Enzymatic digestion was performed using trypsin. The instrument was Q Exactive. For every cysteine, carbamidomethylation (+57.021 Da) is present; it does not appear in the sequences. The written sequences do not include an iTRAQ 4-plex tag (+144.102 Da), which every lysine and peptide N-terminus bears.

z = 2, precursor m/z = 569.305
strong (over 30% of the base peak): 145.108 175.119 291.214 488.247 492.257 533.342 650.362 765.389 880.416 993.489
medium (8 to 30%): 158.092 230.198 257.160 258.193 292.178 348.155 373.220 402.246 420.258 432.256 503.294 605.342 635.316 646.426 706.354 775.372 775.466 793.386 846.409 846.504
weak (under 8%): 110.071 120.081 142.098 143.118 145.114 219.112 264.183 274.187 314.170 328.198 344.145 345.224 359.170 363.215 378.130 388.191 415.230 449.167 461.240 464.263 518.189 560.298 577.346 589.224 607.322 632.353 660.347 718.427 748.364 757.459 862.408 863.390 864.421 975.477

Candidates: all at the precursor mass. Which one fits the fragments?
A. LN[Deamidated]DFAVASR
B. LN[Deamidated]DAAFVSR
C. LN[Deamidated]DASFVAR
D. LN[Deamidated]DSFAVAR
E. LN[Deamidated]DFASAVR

Option E: LN[Deamidated]DFASAVR. The b and y ions that match come to 11 for A, 7 for B, 9 for C, 9 for D and 15 for E.

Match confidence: 99%
Assignments: Imm-F = 120.081, whole tag = 145.108, y1-NH3 = 158.092, y1 = 175.119, internal FA = 219.112, a1 = 230.198, y2-NH3 = 257.160, b1 = 258.193, y2 = 274.187, y3-NH3 = 328.198, y3 = 345.224, b2 = 373.220, internal N[Deamidated]DF = 378.130, y4-NH3 = 415.230, y4 = 432.256, internal N[Deamidated]DFA = 449.167, b3 = 488.247, y5 = 503.294, precursor-H2O(2+) = 560.298, a4 = 607.322, y6-H2O = 632.353, b4 = 635.316, y6 = 650.362, b5 = 706.354, y7-NH3 = 748.364, y7 = 765.389, b6-H2O = 775.372, b6 = 793.386, b7-H2O = 846.409, y8-H2O = 862.408, y8-NH3 = 863.390, b7 = 864.421, y8 = 880.416